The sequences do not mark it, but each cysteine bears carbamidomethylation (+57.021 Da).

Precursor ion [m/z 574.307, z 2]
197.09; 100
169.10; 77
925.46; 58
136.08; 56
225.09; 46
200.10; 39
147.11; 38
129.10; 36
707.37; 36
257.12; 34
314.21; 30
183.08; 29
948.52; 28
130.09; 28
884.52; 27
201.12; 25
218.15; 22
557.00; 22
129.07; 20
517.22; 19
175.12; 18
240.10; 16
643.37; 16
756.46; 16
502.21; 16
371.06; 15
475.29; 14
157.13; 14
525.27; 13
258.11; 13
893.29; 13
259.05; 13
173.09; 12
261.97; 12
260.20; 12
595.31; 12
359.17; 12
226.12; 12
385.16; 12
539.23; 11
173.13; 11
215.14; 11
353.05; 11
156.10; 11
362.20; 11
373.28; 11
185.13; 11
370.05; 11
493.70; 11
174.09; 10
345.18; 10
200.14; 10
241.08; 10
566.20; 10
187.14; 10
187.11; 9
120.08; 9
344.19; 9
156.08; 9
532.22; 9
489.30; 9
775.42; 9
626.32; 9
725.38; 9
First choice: AQGAIAM[+15.9949]ASIAK (0.99)
Formula: C48H86N14O16S | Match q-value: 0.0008 | Source protein: Proteasome adapter and scaffold protein ECM29 (ECPAS, Q5VYK3) | Residues: 1545-1556 | Taxon: Homo sapiens | Neutral mass: 1146.599 Da | Residues whose order the peaks leave open: A1-Q2, A4-I5, A6-M7, A8-I10
Ion assignments: 200.10 [b2], 147.11 [y1], 129.10 [y1-H2O], 707.37 [y7], 257.12 [b3], 314.21 [y3-NH3], 183.08 [b2-NH3], 948.52 [y10], 130.09 [y1-NH3], 884.52 [y10-CH4SO], 201.12 [y2-NH3], 218.15 [y2], 240.10 [b3-NH3], 643.37 [y7-CH4SO], 756.46 [y8-CH4SO], 200.14 [y2-H2O], 489.30 [y5]

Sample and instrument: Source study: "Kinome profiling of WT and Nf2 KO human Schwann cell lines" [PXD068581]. The origin of the sample is Homo sapiens. Conditions of this sample: strain: hTERT ipn02.3 2lambda Schwann cell line; material: cultured Schwann cells; genotype: NF2 knockout; clone: NF2 knockout clone 3; medium: DMEM with 10% fetal bovine serum; extract: multiplexed kinase inhibitor bead (MIB) enrichment. Protein digestion was performed with trypsin. The mass spectrometer used was Q Exactive HF, with HCD as the fragmentation method.